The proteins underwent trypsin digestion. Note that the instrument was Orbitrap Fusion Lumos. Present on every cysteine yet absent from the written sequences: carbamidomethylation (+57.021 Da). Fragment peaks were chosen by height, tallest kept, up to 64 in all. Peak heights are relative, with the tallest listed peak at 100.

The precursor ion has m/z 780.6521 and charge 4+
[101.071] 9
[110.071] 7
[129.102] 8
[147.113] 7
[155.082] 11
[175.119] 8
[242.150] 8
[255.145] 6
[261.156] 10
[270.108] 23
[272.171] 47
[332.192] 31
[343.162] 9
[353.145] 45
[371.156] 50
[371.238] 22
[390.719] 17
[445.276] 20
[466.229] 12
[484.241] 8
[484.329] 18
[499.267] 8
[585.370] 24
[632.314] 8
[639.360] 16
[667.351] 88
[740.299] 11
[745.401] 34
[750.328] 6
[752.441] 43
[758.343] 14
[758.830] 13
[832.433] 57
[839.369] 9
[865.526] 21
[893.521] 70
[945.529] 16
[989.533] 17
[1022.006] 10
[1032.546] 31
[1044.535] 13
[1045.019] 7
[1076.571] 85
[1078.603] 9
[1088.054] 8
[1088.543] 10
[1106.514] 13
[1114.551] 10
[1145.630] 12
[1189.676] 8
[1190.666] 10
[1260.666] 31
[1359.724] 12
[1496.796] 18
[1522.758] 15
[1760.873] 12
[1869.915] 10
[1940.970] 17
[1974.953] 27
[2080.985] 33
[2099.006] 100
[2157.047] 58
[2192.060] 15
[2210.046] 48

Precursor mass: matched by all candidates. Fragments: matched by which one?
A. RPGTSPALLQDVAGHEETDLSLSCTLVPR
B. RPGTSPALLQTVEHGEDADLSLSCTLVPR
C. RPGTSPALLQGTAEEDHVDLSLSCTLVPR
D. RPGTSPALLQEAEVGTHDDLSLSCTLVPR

C
How many b and y ions match? 19 for A, 19 for B, 25 for C and 19 for D.

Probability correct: 0.99
Identified fragments:
2099.006 → y19
667.351 → b7
893.521 → b9
2157.047 → b21-H2O
832.433 → y7
2210.046 → y20-NH3
272.171 → y2
745.401 → y6
2080.985 → y19-H2O
1032.546 → y9
1260.666 → y11
1974.953 → b19
585.370 → y5
371.238 → y3
865.526 → a9
1496.796 → y13
484.329 → y4
390.719 → b8++
1940.970 → y17
639.360 → a7
945.529 → y8
1044.535 → b20++
1145.630 → y10
1760.873 → b17
1359.724 → y12
155.082 → internal PG
1869.915 → y16
343.162 → internal PGTS
1078.603 → b11
101.071 → Imm-Q
242.150 → internal LQ
175.119 → y1
499.267 → b5
1088.054 → b21++
110.071 → Imm-H
255.145 → y2-NH3